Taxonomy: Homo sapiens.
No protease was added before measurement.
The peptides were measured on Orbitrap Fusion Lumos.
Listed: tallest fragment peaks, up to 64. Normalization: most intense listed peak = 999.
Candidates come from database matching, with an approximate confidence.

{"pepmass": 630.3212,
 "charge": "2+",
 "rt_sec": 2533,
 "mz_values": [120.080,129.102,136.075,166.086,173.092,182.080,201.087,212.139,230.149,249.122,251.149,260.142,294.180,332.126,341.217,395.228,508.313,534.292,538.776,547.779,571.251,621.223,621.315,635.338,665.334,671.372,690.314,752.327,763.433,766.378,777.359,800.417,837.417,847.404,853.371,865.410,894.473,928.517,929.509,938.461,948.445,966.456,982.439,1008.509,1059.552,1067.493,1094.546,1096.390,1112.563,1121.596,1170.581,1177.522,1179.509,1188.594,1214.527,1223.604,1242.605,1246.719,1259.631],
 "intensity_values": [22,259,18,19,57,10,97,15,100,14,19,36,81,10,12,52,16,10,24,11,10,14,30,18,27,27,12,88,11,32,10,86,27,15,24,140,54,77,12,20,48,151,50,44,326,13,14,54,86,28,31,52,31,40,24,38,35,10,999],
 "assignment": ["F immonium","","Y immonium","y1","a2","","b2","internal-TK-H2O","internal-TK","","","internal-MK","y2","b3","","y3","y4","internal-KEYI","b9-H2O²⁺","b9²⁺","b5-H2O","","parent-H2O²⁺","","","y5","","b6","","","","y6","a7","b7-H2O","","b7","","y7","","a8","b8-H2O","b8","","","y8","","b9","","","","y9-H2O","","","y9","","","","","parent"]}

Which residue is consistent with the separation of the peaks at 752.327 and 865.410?
The step is 113.083; leucine or isoleucine (L/I) has residue mass 113.084 and matches it.

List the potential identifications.
AEMKEYITKF
Conf.: 0.99
Not ruled out: none in contention

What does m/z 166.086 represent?
The annotation at m/z 166.086 is y1, which stands for the last residue (F), charge 1+.

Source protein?
Kinetochore-associated protein DSN1 homolog (DSN1, Q9H410), residues 209 to 218.

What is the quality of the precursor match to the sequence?
That is an error of +0.9 ppm, since the calculated m/z is 630.3207.

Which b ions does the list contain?
b2, b3, b6, b7, b8 and b9.